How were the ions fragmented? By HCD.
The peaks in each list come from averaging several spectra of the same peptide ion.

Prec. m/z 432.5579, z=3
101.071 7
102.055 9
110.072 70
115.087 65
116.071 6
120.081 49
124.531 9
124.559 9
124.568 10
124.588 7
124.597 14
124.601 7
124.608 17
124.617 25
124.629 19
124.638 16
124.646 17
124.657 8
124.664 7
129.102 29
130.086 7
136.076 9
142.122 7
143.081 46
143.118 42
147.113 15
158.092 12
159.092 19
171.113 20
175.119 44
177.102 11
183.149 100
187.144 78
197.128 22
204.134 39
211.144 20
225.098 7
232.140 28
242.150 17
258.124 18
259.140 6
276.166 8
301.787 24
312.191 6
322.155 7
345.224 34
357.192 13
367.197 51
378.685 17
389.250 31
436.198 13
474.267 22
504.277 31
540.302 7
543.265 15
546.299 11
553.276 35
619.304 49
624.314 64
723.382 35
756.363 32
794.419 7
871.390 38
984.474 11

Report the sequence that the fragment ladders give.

With m/z 432.5579 and charge 3+, the precursor has a neutral mass of 1294.652 Da.

y ions read from the C-terminal end; the starting point is water plus a proton (19.018):
y1 175.119: +156.101 = R
y2 276.166: +101.047 = T
y3 389.250: +113.084 = L/I
y4 504.277: +115.027 = D
y5 619.304: +115.027 = D
y6 756.363: +137.059 = H
y7 871.390: +115.027 = D
y8 984.474: +113.084 = L/I
From the end of the y ladder to the whole peptide (MH+): 311.19 = an open gap

For the b series, read from the N-terminus and start from a proton (1.007):
b2 211.144: +210.137 = a gap (could be L/I + P, in either order)
b3 312.191: +101.047 = T
b5 540.302: +228.111 = a gap (could be D + L/I, or E + V, or M + P, in either order)

Putting the steps together: [210.137]TLDHDDLTR. This is not a full sequence. Mass does not tell L from I, so L stands for either.

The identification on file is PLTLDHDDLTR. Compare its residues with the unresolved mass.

PL accounts for the 210.137 gap (calc. 210.137).
The whole peptide comes to 1294.652 Da, against 1294.652 measured.

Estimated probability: 0.99
Assignments: 175.119 [y1], 276.166 [y2], 389.250 [y3], 504.277 [y4], 619.304 [y5], 756.363 [y6], 378.685 [y6^2], 871.390 [y7], 436.198 [y7^2], 984.474 [y8], 543.265 [y9^2], 211.144 [b2], 312.191 [b3], 540.302 [b5], 158.092 [y1-NH3], 259.140 [y2-NH3], 183.149 [a2], 110.072 [Imm-H]